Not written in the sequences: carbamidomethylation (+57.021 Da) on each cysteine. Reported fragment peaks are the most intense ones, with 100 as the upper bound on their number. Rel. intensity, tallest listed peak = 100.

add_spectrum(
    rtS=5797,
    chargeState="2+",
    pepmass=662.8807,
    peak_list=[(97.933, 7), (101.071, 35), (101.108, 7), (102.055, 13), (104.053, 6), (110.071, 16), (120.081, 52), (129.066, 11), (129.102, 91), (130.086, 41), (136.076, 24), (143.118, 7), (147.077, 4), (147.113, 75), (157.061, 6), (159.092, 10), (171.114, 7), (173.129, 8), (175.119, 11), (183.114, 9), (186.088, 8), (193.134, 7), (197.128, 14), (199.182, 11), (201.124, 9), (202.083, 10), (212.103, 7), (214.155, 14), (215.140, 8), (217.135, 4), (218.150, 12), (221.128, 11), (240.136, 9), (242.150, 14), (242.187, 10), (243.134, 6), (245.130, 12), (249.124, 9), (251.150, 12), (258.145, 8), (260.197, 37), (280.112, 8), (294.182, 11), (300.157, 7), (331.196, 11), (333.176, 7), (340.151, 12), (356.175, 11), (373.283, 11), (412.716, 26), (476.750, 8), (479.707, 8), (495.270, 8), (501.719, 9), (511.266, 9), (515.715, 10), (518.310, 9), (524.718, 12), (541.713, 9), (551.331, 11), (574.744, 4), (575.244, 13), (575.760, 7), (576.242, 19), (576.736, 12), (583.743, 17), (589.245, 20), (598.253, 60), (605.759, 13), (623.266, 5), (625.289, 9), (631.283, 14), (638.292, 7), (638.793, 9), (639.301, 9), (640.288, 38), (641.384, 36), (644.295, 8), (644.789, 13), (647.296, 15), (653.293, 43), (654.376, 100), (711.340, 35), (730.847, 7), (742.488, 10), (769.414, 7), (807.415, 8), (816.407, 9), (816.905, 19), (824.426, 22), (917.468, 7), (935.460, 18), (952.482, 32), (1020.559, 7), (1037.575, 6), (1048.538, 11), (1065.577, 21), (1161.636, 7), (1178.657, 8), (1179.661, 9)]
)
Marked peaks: y1 +K at 147.11, y2 +L at 260.20, y3 +L at 373.28, b4 at 511.27, b6 +EA at 711.34, b6^2+ at 356.18, b7 +I at 824.43, b7^2+ at 412.72, b8 +Q at 952.48, b8^2+ at 476.75, b9 +L at 1065.58, b10 +L at 1178.66, y1-H2O at 129.10, y1-NH3 at 130.09, y2-H2O at 242.19, b8-NH3 at 935.46, b9-NH3 at 1048.54, b10-NH3 at 1161.64, a9 at 1037.58, precursor-NH3^2+ at 654.38, imm. Q at 101.07, imm. K at 101.11, imm. E at 102.06, b10 isotope at 1179.66
Putative IDs:
1. [Carbamyl]-RVPDEAIQLLK	45%

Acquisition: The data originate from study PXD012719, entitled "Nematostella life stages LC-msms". Sampled organism(s): Nematostella vectensis. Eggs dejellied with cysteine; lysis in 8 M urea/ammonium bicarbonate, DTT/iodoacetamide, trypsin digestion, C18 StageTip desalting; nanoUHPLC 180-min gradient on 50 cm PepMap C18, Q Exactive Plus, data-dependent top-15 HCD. Protein digestion was performed with trypsin. Fragmented using HCD.